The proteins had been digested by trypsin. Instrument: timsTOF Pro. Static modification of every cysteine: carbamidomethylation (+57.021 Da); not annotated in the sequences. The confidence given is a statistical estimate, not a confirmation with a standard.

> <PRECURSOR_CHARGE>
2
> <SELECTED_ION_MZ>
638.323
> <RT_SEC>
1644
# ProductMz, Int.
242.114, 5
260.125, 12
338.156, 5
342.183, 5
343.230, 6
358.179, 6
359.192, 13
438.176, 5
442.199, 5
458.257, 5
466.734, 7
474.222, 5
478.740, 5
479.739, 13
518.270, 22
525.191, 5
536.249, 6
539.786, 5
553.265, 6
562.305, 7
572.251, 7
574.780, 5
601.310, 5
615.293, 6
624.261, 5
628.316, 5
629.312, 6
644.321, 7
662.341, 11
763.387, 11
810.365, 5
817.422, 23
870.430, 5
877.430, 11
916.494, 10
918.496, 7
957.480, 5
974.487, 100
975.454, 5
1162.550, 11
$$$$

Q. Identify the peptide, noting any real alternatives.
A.
1) IGMPNTESVATR - secure

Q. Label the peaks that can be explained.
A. 359.192 int. SVAT, 478.740 y9-H2O++, 553.265 y10++, 629.312 p-H2O++, 662.341 y6, 763.387 y7, 877.430 y8, 974.487 y9, 1162.550 y11